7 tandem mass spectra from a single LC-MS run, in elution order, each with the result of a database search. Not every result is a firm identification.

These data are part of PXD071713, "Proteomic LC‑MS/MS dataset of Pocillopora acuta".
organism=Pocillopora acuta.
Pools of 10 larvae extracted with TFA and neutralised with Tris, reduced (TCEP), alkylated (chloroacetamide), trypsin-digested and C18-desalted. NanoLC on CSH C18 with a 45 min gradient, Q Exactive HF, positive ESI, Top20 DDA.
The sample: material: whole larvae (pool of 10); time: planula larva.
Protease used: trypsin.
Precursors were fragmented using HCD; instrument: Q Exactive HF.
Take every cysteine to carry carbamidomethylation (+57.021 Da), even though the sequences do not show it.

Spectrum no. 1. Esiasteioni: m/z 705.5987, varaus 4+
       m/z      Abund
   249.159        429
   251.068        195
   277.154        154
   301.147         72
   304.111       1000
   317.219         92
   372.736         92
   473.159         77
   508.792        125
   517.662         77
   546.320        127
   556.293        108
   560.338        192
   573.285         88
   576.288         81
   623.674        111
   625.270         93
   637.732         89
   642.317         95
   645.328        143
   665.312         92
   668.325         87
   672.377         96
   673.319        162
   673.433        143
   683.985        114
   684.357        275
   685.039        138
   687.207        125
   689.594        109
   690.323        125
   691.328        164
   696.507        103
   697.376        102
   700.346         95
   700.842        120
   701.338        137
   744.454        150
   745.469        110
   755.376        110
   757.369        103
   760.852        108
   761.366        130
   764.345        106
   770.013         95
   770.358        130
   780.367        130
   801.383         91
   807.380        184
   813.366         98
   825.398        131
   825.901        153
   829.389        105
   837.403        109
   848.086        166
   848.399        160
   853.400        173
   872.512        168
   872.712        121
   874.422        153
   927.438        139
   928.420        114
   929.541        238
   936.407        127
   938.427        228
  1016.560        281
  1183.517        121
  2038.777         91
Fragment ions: 249.159 is a2, 277.154 is b2, 317.219 is y3, 372.736 is y7++, 508.792 is y11++, 556.293 is b5, 560.338 is y5, 576.288 is b11-H2O++, 673.433 is y6, 684.357 is b6, 700.842 is precursor-H2O++++, 744.454 is y7, 755.376 is b7, 761.366 is y15++, 780.367 is b15++, 825.398 is y17++, 825.901 is y17++ isotope, 837.403 is b16++, 848.086 is y26+++, 872.512 is y9, 927.438 is b9, 929.541 is y10, 936.407 is b18-H2O++, 1016.560 is y11
Assignment: LYAAHQAGDKNAGFDNESGGAAIKDAVK via the M+1 peak
Conf.: 90%
Other candidates: LYAAHQAGDKNAGFDN(+0.98)ESGGAAIKDAVK (10%)
Measured neutral mass: 2818.366 Da (M+1 peak)

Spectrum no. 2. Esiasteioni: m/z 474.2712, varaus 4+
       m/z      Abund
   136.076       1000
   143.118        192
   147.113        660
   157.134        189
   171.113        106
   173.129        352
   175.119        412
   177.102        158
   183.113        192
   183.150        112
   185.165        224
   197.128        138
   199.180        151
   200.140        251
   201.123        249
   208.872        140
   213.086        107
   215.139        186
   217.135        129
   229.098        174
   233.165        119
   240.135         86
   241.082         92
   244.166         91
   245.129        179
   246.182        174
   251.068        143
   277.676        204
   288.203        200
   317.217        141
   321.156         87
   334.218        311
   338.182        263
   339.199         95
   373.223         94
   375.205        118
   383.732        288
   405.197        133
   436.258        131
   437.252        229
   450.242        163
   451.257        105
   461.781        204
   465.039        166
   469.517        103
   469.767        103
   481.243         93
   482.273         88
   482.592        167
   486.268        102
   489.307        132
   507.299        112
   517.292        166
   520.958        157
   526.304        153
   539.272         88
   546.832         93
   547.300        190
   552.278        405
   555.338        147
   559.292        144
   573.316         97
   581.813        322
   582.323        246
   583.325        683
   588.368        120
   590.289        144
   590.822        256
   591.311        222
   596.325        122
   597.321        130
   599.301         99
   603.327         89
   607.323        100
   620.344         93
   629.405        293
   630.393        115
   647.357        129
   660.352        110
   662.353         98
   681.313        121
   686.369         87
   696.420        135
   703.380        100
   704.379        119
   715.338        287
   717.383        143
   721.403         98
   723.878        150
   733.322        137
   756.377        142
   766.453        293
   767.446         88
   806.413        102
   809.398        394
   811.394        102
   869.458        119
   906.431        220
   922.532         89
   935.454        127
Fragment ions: 147.113 is y1, 200.140 is a2, 246.182 is y2, 317.217 is y3, 339.199 is b3-NH3, 373.223 is int. KPF, 383.732 is y7++, 436.258 is b4-NH3, 461.781 is y9++, 469.517 is precursor-H2O++++, 469.767 is precursor-NH3++++, 486.268 is b8++, 517.292 is y10-H2O++, 526.304 is y10++, 581.813 is y11-H2O++, 583.325 is b5-NH3, 590.822 is y11++, 629.405 is y6, 647.357 is y12++, 696.420 is b6-NH3, 723.878 is b13-NH3++, 766.453 is y7, 922.532 is y9
Assignment: QVKPFIEEGVHAQIAVK via the M+1 peak
Conf.: 95%
Other candidates: none in contention
Measured neutral mass: 1893.056 Da (M+1 peak)

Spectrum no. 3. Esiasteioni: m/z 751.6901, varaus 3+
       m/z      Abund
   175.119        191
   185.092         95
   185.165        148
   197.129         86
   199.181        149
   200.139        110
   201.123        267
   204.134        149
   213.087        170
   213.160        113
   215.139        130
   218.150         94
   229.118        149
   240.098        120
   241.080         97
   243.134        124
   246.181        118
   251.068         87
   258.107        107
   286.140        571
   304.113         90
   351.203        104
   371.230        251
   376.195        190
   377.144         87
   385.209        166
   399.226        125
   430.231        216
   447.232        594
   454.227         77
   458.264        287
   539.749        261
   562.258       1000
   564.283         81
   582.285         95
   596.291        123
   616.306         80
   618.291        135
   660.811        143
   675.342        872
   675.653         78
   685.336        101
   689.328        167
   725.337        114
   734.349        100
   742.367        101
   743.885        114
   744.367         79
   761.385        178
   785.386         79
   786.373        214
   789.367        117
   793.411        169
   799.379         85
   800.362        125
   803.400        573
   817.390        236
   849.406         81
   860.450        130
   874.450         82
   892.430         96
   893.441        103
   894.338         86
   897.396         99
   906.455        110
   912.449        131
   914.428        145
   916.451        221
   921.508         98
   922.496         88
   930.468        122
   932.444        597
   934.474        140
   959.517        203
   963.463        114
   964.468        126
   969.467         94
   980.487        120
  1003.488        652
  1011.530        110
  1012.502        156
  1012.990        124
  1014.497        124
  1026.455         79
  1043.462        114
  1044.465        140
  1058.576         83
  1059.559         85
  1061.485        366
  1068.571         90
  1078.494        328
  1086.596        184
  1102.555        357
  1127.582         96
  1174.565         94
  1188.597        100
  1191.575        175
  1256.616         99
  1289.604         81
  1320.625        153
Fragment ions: 175.119 is y1, 201.123 is int. DL-CO, 215.139 is int. IE-CO, 229.118 is int. DL, 240.098 is int. EQ-H2O, 243.134 is int. IE, 258.107 is int. EQ, 371.230 is int. KIE, 376.195 is y3, 447.232 is y4, 539.749 is b9++, 562.258 is y5, 596.291 is b10++, 660.811 is b11++, 675.342 is y6, 725.337 is b12++, 744.367 is b6-NH3, 761.385 is b6, 785.386 is y7-H2O, 786.373 is y7-NH3, 789.367 is b13++, 803.400 is y7, 892.430 is b7, 893.441 is b7 isotope, 914.428 is y8-H2O, 932.444 is y8, 963.463 is b8, 964.468 is b8 isotope, 1014.497 is b9-CH4SO, 1044.465 is y9-NH3, 1061.485 is y9, 1078.494 is b9, 1127.582 is b10-CH4SO, 1174.565 is y10, 1191.575 is b10, 1256.616 is b11-CH4SO, 1289.604 is y11, 1320.625 is b11
Assignment: KKIEM(+15.99)DMADLEEQLDASNR via the M+1 peak
Conf.: 95%
Other candidates: none in contention
Measured neutral mass: 2252.048 Da (M+1 peak)

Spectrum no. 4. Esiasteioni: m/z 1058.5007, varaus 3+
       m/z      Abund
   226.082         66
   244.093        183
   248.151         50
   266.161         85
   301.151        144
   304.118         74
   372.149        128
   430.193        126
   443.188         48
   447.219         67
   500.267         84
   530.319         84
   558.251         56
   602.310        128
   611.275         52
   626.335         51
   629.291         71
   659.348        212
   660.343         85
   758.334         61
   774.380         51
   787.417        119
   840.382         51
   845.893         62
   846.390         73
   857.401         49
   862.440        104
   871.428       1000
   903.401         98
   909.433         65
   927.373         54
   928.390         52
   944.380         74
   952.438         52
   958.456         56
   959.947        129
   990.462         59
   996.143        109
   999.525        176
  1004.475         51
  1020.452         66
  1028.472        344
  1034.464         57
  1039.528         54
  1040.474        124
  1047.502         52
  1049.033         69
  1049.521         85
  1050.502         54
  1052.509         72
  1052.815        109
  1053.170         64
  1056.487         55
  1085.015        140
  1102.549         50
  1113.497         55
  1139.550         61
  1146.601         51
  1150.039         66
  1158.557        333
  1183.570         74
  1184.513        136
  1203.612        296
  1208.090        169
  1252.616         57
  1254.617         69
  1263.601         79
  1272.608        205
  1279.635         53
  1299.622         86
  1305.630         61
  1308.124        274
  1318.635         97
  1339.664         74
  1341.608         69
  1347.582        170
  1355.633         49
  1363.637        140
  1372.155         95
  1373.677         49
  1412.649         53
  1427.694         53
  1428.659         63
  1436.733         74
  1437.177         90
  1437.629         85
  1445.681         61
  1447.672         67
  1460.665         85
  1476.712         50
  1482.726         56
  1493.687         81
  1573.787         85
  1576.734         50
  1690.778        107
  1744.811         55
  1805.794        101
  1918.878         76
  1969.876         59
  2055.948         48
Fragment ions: 226.082 is int. NE-H2O, 244.093 is int. NE, 301.151 is b3, 372.149 is int. NEQ, 430.193 is b4, 443.188 is int. NEQA, 500.267 is y8++, 558.251 is b5, 602.310 is y10++, 611.275 is b6-H2O, 629.291 is b6, 659.348 is y5, 758.334 is b7, 774.380 is y6, 840.382 is b8-NH3, 845.893 is y14++, 846.390 is y14++ isotope, 857.401 is b8, 871.428 is y7, 903.401 is y15++, 959.947 is y16++, 999.525 is y8, 1004.475 is b9, 1028.472 is y17++, 1085.015 is y18++, 1146.601 is y9, 1150.039 is y19-NH3++, 1158.557 is y19++, 1203.612 is y10, 1208.090 is y20++, 1254.617 is b11, 1263.601 is y21-H2O++, 1272.608 is y21++, 1299.622 is y22-NH3++, 1308.124 is y22++, 1318.635 is y11, 1363.637 is y23-NH3++, 1372.155 is y23++, 1447.672 is y12, 1482.726 is b13, 1493.687 is y25++, 1576.734 is y13, 1690.778 is y14, 1805.794 is y15, 1918.878 is y16, 1969.876 is b17, 2055.948 is y17
Assignment: SVNEQAEVFLHLDNEEDGFKPDENQIR via the M+1 peak
Conf.: 99%
Other candidates: none in contention
Measured neutral mass: 3172.480 Da (M+1 peak)

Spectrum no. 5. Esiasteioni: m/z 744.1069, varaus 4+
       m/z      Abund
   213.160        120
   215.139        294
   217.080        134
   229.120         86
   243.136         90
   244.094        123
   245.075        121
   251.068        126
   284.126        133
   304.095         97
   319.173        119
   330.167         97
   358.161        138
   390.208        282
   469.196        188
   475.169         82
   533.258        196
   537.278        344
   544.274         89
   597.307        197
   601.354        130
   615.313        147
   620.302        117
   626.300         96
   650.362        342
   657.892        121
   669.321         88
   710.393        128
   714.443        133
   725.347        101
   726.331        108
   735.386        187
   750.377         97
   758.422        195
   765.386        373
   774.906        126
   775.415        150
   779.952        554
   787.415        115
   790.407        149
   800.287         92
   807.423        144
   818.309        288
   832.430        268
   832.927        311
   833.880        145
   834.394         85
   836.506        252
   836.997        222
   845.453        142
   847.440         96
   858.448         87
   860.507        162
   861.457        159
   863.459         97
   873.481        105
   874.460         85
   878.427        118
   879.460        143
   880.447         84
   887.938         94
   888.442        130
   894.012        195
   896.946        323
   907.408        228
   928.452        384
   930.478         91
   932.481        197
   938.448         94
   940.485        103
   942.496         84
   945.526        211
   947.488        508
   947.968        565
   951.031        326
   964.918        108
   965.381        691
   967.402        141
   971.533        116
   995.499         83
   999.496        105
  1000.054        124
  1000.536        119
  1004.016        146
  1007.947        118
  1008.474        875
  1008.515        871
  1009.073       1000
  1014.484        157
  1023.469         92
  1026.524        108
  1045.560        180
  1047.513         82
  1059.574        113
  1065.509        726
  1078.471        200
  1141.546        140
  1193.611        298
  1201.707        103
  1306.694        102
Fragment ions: 244.094 is b3, 319.173 is y3, 358.161 is int. DEL, 390.208 is y4, 475.169 is int. TEDE, 533.258 is y9++, 537.278 is y5, 597.307 is y10++, 650.362 is y6, 710.393 is y12++, 765.386 is y7, 774.906 is y13++, 775.415 is y13++ isotope, 818.309 is b8, 832.430 is y14++, 832.927 is y14++ isotope, 887.938 is y15-H2O++, 888.442 is y15-NH3++, 896.946 is y15++, 928.452 is y8, 938.448 is y16-H2O++, 947.488 is y16++, 965.381 is b9, 995.499 is y17-NH3++, 1004.016 is y17++, 1047.513 is y9-H2O, 1065.509 is y9, 1078.471 is b10, 1193.611 is y10, 1306.694 is y11
Assignment: AGDDDKDTFLTEDELIKHYDIFAGSR via the M+2 peak
Conf.: 99%
Other candidates: none in contention
Measured neutral mass: 2972.398 Da (M+2 peak)

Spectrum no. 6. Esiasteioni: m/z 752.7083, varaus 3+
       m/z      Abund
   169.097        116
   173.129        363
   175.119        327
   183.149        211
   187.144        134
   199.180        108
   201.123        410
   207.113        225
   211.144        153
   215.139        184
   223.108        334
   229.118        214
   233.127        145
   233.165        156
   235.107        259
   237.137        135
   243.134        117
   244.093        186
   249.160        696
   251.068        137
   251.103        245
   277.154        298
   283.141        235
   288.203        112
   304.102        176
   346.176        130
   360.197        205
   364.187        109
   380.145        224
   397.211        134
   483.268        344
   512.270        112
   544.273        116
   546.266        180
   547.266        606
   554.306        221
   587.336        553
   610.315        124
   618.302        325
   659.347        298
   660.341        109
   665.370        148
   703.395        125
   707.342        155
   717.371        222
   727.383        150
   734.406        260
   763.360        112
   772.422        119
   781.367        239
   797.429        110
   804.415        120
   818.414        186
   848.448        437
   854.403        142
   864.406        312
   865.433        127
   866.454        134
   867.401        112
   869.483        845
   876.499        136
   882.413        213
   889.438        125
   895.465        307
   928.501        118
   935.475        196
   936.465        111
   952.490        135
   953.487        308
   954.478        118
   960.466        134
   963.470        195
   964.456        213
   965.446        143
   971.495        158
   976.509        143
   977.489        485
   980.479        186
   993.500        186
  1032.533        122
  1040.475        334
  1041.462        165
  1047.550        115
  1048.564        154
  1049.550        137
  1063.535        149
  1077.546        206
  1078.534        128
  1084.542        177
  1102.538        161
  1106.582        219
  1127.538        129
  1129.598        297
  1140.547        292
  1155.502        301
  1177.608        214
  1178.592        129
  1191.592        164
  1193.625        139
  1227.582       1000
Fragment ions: 175.119 is y1, 183.149 is a2, 211.144 is b2, 483.268 is y5-CH4SO, 512.270 is b5, 547.266 is y5, 554.306 is y6-CH4SO, 618.302 is y6, 717.371 is y7-CH4SO, 781.367 is y7, 797.429 is b8, 818.414 is y8-CH4SO, 864.406 is y8-H2O, 866.454 is b9-H2O, 882.413 is y8, 953.487 is b10-H2O, 971.495 is b10, 1040.475 is y10, 1084.542 is b11-H2O, 1102.538 is b11
Assignment: LPDSVLTASSMLSATYAPGM(+15.99)AR via the M+1 peak
Conf.: 35%
Other candidates: IPDSVLTASSMLSATYAPGM(+15.99)AR via the M+1 peak (35%); LPDSVLTASSMLSATYAP(+15.99)GMAR via the M+1 peak (25%)
Measured neutral mass: 2255.103 Da (M+1 peak)

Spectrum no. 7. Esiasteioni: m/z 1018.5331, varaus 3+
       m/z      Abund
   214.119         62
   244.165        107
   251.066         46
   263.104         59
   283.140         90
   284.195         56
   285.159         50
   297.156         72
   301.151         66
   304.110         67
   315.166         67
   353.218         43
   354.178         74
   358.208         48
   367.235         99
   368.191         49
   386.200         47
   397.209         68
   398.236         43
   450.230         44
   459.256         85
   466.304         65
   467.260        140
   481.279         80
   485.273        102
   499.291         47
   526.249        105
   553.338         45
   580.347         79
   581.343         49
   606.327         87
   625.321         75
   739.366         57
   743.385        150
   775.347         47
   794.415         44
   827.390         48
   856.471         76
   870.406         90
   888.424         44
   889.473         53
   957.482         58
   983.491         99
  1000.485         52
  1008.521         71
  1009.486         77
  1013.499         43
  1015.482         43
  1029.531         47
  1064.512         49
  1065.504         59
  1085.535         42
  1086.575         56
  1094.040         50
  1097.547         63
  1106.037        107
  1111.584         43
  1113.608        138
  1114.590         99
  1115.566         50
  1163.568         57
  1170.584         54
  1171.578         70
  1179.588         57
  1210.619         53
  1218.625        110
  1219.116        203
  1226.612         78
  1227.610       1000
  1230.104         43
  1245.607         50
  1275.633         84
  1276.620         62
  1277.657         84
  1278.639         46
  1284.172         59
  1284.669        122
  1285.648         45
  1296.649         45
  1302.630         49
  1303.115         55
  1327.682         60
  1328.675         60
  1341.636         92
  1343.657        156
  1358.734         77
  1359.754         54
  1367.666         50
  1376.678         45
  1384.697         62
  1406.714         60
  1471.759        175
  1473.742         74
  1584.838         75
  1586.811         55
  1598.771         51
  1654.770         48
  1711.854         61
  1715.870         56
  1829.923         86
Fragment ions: 214.119 is int. VN, 244.165 is y2, 283.140 is int. VNS-H2O, 284.195 is b3, 297.156 is int. NSI-H2O, 301.151 is int. VNS, 315.166 is int. NSI, 358.208 is y3, 397.209 is int. PGIE, 398.236 is b4, 459.256 is y4, 467.260 is b5-H2O, 485.273 is b5, 526.249 is int. PGIEE, 580.347 is b6-H2O, 606.327 is y5, 625.321 is int. PGIEEV, 743.385 is y6, 856.471 is y7, 1029.531 is y18++, 1085.535 is y19-NH3++, 1094.040 is y19++, 1113.608 is y10, 1170.584 is y21-NH3++, 1210.619 is y11-H2O, 1218.625 is y22-H2O++, 1219.116 is y22-NH3++, 1227.610 is y22++, 1275.633 is y23-NH3++, 1284.172 is y23++, 1284.669 is y23++ isotope, 1327.682 is y24++, 1343.657 is y12, 1384.697 is y25++, 1471.759 is y13, 1584.838 is y14, 1715.870 is y15, 1829.923 is y16
Assignment: LAVNSIPGIEEVNMIKDDGTVIHFTNPK via the M+2 peak
Conf.: 99%
Other candidates: none in contention
Protein: Transcription factor BTF3 (pdam_00015091, A0A3M6UMN4)
Measured neutral mass: 3052.577 Da (M+2 peak)